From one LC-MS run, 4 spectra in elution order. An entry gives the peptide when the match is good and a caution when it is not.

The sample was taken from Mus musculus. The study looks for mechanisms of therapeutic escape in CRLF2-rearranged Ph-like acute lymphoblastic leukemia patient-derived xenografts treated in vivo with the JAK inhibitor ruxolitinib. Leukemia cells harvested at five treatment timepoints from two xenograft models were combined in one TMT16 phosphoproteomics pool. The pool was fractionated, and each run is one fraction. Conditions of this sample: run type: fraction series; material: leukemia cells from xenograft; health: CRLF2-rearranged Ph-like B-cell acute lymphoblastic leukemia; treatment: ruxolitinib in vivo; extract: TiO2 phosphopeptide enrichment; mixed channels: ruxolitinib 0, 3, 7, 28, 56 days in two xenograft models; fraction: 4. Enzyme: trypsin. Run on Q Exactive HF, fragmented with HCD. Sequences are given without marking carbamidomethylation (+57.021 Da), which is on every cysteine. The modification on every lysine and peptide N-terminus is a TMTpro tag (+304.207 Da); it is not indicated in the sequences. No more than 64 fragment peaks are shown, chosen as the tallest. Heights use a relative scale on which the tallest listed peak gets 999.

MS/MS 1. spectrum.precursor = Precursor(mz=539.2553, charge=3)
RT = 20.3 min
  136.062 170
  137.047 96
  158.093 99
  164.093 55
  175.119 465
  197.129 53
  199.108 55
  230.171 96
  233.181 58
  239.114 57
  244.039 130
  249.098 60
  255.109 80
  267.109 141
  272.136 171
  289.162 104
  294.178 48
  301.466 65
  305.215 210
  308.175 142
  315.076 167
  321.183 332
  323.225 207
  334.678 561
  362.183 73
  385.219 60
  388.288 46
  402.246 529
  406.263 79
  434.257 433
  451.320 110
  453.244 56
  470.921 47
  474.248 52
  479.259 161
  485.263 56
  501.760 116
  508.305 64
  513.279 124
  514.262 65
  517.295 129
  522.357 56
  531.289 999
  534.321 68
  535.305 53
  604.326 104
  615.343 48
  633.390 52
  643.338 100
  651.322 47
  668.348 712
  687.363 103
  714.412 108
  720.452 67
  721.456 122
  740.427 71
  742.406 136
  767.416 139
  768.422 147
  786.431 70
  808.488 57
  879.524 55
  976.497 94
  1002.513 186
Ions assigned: 158.09 -> y1-NH3, 175.12 -> y1, 239.11 -> internal-HE-CO, 249.10 -> internal-HE-H2O, 267.11 -> internal-HE, 272.14 -> y2-NH3, 289.16 -> y2, 305.22 -> cleaved tag, 334.68 -> y5 2+, 385.22 -> y3-NH3, 402.25 -> y3, 406.26 -> a1, 434.26 -> b1, 479.26 -> internal-VHEL, 513.28 -> y4-H2O, 514.26 -> y4-NH3, 517.30 -> b2-H2O, 531.29 -> y4, 535.31 -> b2, 604.33 -> b3-H3PO4, 651.32 -> y5-NH3, 668.35 -> y5, 767.42 -> y6
Ranking:
1) ETS[+79.9663]M[+15.9949]VHELNR [98%]

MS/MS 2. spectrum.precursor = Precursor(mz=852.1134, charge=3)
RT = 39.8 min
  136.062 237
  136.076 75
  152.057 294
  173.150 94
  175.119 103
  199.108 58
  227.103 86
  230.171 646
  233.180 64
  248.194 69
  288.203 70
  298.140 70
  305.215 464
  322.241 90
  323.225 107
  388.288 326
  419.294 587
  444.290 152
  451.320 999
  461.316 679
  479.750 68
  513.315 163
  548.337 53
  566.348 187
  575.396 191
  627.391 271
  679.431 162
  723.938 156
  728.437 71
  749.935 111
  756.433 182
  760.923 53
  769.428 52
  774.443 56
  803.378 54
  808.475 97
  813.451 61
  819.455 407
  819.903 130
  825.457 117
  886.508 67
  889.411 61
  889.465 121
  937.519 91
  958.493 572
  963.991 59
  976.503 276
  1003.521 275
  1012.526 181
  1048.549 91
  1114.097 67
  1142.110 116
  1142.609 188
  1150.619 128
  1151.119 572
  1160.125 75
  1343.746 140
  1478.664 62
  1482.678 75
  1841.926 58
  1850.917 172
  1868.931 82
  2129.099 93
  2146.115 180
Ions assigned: 305.22 -> cleaved tag, 451.32 -> y1, 461.32 -> b1, 479.75 -> b6-H3PO4 2+, 548.34 -> y2-H2O, 566.35 -> y2, 627.39 -> b3-H2O, 679.43 -> y3, 749.94 -> y7 2+, 756.43 -> b4-H2O, 774.44 -> b4, 808.48 -> y4, 819.46 -> precursor-H3PO4 3+, 889.47 -> b10-H3PO4 2+, 937.52 -> y5, 958.49 -> b6-H3PO4, 1003.52 -> b12-H3PO4 2+, 1048.55 -> y6-H2O
Ranking:
1) RPSES[+79.9663]DKEEELDK [85%]
2) RPS[+79.9663]ESDKEEELDK [15%]
The fragments leave the site open.

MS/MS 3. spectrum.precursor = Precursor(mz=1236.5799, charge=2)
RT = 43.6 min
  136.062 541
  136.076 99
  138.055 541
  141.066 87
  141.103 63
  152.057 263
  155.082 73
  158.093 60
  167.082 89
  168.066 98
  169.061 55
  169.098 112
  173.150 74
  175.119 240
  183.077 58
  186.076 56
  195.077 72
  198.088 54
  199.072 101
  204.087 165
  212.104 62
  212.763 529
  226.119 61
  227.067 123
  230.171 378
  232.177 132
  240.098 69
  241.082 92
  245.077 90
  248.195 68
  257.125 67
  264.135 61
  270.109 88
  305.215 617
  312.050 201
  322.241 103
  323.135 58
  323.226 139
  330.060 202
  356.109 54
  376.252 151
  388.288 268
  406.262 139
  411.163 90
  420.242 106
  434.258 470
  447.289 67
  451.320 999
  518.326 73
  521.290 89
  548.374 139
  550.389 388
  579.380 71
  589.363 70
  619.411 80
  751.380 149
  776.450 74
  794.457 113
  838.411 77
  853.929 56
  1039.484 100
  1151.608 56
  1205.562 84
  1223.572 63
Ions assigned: 305.22 -> cleaved tag, 406.26 -> a1, 434.26 -> b1, 451.32 -> y1, 521.29 -> b2, 550.39 -> y2, 751.38 -> b4, 776.45 -> y4-H2O, 794.46 -> y4, 838.41 -> b5, 1039.48 -> b7, 1151.61 -> y7, 1223.57 -> b9-H3PO4
Ranking:
1) ESTESSNTT[+79.9663]IEDEDVK [45%]
2) ESTESSNT[+79.9663]TIEDEDVK [35%]
3) ESTESS[+79.9663]NTTIEDEDVK [15%]
The fragments leave the site open.

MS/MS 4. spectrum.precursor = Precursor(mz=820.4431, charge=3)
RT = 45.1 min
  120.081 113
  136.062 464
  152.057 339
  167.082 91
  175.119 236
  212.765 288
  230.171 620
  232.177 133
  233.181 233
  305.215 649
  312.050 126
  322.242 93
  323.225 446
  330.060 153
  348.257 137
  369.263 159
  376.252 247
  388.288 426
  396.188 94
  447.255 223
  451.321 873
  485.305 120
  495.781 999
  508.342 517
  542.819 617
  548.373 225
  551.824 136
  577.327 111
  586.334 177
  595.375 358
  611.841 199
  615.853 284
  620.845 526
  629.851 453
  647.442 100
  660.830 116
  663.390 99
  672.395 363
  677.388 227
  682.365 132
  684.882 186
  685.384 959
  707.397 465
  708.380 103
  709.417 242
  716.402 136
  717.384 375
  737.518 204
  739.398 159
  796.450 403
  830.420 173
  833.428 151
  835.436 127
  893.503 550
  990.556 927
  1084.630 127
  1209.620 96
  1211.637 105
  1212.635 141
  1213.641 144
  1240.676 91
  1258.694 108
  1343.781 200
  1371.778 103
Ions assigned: 305.22 -> cleaved tag, 369.26 -> b1 2+, 396.19 -> internal-PPSN, 447.26 -> y6 2+, 451.32 -> y1, 485.31 -> b3-H3PO4 2+, 495.78 -> y7 2+, 508.34 -> y2, 542.82 -> b4-H3PO4 2+, 586.33 -> b5-H3PO4 2+, 595.38 -> y3, 629.85 -> b6-H3PO4 2+, 709.42 -> y4, 737.52 -> b1, 796.45 -> y5, 893.50 -> y6, 990.56 -> y7, 1084.63 -> b4-H3PO4, 1258.69 -> b6-H3PO4, 1371.78 -> b7-H3PO4
Ranking:
1) KYS[+79.9663]DSSLPPSNSGK [95%]